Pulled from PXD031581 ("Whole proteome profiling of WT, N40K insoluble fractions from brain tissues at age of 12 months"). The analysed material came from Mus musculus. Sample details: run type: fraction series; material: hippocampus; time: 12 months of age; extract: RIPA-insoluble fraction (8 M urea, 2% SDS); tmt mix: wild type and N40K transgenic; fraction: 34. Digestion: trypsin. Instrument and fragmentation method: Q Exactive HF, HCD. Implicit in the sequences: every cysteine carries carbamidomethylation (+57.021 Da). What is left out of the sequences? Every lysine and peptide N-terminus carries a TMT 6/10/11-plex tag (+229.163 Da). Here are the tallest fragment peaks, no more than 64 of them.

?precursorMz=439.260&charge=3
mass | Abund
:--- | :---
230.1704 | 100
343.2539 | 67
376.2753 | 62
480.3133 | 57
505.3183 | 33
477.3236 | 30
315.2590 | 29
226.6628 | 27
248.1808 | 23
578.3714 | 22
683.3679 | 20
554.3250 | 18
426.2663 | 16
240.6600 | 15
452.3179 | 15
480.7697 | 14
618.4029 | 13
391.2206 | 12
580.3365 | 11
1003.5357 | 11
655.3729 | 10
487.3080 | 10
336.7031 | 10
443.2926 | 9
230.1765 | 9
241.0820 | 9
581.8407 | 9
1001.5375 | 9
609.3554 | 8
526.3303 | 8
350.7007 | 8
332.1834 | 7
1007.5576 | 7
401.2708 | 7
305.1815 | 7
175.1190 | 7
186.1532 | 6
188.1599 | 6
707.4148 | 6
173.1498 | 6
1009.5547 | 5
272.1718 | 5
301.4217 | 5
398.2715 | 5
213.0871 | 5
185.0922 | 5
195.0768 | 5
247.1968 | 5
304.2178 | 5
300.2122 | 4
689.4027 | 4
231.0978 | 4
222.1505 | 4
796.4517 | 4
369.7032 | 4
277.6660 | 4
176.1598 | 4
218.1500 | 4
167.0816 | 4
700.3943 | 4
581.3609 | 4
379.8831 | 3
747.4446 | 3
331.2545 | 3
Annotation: 376.2753: y1 +K, 477.3236: y2 +T, 578.3714: y3 +T, 707.4148: y4 +E, 343.2539: b1 +I, 480.3133: b2 +H, 240.6600: b2^2, 609.3554: b3 +E, 305.1815: b3^2, 369.7032: b4^2 +E, 689.4027: y4-H2O, 315.2590: a1, 452.3179: a2, 581.3609: a3, 230.1704: tag ion
Candidate sequences:
1) IHEETTK [high, 99%]
Modified residues: only the fixed ones
Molecular formula: C52[13C]8H100N12[15N]2O18
Calculated mass: 1314.7549 Da
Explained intensity: 50%
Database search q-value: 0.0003
From protein: C2 domain-containing protein 3 (C2cd3, Q52KB6)
Observed mass: 1314.758 Da
Stretches of unproven order: none